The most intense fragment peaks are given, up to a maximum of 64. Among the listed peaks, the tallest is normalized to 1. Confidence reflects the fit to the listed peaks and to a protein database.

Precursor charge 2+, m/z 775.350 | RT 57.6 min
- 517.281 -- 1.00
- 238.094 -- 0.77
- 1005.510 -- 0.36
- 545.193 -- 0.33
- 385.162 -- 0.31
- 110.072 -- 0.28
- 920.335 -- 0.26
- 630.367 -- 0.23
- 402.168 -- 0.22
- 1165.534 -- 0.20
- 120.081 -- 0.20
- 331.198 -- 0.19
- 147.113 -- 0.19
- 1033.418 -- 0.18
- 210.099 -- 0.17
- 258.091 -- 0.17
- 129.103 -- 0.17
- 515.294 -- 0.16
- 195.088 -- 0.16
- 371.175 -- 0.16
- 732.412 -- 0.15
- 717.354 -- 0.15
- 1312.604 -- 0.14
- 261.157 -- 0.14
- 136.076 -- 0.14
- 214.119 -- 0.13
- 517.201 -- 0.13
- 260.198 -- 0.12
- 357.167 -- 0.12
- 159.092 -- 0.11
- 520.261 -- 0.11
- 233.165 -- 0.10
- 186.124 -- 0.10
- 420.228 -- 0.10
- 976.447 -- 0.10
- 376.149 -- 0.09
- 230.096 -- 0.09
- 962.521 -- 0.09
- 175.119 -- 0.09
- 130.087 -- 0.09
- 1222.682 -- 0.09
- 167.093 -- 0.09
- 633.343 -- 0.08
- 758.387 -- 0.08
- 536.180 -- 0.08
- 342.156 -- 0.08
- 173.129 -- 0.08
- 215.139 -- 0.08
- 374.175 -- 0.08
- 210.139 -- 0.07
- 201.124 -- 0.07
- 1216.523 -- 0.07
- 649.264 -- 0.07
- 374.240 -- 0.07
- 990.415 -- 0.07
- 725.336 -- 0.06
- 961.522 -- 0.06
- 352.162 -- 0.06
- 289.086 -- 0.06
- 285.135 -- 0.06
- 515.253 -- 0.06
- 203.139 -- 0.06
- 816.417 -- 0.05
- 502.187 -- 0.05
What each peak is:
110.072 immonium H
120.081 immonium F
129.103 y1-H2O
130.087 y1-NH3
136.076 immonium Y
147.113 y1
210.099 a2
230.096 int(C[Carbamidomethyl]P-CO)
238.094 b2
258.091 int(C[Carbamidomethyl]P)
260.198 y2
285.135 int(HF)
357.167 a3
371.175 int(IPC[Carbamidomethyl])
376.149 int(PYD)
385.162 b3
420.228 y3
517.201 a4
517.281 y4
536.180 int(C[Carbamidomethyl]PYD)
545.193 b4
630.367 y5
725.336 y11++
920.335 b7
1005.510 y8
1033.418 b8
1165.534 y9
1312.604 y10
Proposed peptide: [Carbamyl]-GHFC[Carbamidomethyl]PYDIPC[Carbamidomethyl]LK
Confidence: 90%
Mods: carbamylation on the N-terminus, carbamidomethylation on C4 and carbamidomethylation on C10
Intensity explained: 64%
Backbone bonds with an ion: 9 of 11

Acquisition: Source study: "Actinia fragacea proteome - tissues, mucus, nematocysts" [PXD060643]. Taxonomy: Actinia fragacea. Conditions of this sample: extract: SDT buffer protein extract, trypsin digest. Digest: trypsin. Instrument used: Q Exactive HF. Fragmentation used: HCD.